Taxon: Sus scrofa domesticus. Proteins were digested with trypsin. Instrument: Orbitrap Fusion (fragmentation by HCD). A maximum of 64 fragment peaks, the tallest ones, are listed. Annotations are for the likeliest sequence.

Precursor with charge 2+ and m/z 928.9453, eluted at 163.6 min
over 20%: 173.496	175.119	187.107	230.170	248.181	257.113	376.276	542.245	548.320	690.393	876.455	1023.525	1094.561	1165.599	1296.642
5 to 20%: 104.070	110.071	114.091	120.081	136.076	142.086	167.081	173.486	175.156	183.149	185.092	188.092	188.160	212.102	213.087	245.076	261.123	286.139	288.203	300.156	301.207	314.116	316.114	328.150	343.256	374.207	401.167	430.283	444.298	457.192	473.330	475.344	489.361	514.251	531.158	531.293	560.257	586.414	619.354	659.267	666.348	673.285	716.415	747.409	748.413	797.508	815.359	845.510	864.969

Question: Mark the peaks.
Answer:
230.170: whole tag
175.119: y1
876.455: y8
1165.599: y11
1023.525: y9
1094.561: y10
690.393: y6
548.320: y4
531.293: y4-NH3
120.081: immonium F
136.076: immonium Y
288.203: y2
619.354: y5
374.207: int PYL

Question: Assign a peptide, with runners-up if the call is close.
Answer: [TMT6plex]-DAEM[Oxidation]AAFGEAAPYLR, probability 0.90

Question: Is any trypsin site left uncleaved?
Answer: It has none.

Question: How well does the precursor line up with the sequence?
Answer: The calculated m/z is 928.9561, so the error is -11.7 ppm.

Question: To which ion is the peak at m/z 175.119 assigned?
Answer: It is y1 at m/z 175.119: the last residue (R), charge 1+.

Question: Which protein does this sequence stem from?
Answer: Myosin-7 (MYH7, P79293), residues 3 to 17; number of other genes with the same peptide: 16.